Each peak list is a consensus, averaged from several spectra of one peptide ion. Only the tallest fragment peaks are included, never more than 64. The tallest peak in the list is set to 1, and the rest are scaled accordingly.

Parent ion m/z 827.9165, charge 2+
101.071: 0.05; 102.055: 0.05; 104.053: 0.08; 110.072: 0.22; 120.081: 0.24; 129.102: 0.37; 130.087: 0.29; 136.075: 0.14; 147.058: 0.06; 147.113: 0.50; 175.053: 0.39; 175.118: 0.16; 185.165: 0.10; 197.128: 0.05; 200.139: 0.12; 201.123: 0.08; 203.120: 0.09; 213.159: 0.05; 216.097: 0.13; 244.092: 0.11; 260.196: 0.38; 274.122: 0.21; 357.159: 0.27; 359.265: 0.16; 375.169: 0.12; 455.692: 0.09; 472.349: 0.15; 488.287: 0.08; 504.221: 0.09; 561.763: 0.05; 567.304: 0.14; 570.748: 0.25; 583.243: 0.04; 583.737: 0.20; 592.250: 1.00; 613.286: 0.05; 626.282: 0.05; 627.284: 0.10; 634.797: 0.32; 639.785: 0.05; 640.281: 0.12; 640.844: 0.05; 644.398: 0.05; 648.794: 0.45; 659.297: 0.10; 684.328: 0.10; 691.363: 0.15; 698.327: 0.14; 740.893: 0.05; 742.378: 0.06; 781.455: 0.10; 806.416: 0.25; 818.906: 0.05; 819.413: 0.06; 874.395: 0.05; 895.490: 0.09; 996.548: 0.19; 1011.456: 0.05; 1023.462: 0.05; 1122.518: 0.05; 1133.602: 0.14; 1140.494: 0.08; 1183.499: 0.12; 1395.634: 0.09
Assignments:
Imm-M 104.053
Imm-H 110.072
Imm-F 120.081
y1-H2O 129.102
y1-NH3 130.087
y1 147.113
internal IV-CO 185.165
internal VT 201.123
internal IV 213.159
y2 260.196
y3 359.265
y4 472.349
b10-H2O^2 583.243
b10-NH3^2 583.737
b10^2 592.250
b11-H2O^2 639.785
b5-H2O 640.281
y6 644.398
b11^2 648.794
b12^2 698.327
y7 781.455
prec-H2O^2 818.906
prec-NH3^2 819.413
b10 1183.499
b12 1395.634
Leading candidate: [Acetyl]-MVTFHTN[Deamidated]HGDIVIK, probable
Modifications: acetylation on the N-terminus and deamidation on N7
Monoisotopic mass: 1653.8185 Da
Share of listed intensity explained: 53%
Bonds covered: 6 of 13
Protein match: Peptidyl-prolyl cis-trans isomerase B (ppiB, P23869)
Residues: 1-14

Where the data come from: Sample from Escherichia coli. The experiment used HCD for fragmentation.